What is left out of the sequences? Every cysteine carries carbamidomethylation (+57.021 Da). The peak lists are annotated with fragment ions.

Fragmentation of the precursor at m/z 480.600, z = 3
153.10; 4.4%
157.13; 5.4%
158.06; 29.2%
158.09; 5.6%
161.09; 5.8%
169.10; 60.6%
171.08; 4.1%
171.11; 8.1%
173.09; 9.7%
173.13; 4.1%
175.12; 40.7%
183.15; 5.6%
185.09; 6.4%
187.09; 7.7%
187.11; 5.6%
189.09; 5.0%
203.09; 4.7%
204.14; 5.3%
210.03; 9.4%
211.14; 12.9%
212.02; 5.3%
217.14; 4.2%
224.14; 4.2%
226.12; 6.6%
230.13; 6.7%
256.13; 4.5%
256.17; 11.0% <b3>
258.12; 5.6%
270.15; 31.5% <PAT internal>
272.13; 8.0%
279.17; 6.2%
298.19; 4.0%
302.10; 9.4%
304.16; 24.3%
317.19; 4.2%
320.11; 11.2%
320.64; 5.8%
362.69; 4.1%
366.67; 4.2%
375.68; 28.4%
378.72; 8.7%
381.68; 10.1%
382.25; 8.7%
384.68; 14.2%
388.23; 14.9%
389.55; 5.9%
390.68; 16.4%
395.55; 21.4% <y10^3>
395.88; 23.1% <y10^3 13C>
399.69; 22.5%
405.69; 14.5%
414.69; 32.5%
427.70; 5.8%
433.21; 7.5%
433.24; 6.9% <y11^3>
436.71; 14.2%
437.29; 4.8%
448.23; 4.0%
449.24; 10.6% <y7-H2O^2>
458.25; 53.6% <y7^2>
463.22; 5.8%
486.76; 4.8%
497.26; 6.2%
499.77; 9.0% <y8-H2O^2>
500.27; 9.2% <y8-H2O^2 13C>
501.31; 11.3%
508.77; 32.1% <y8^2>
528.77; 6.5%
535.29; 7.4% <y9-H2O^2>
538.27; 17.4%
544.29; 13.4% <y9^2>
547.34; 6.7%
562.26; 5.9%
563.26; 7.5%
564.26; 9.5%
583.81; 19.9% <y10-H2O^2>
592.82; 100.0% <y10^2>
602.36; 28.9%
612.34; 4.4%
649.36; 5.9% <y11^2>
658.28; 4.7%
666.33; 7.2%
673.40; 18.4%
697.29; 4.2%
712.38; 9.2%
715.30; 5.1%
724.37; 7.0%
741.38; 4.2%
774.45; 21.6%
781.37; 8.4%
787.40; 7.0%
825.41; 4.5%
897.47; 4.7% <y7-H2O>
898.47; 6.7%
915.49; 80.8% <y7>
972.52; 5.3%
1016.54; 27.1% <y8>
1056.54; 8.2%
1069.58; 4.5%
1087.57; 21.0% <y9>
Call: AALPATPEEERKK (prob. 90%)
PTMs: none; From protein: NADH:ubiquinone reductase (non-electrogenic) (CHLRE_19g750547v5, A0A2K3CNE3)

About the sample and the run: Source organism: Chlamydomonas reinhardtii. For digestion, trypsin was used. Mass spectrometer: Orbitrap Exploris 480.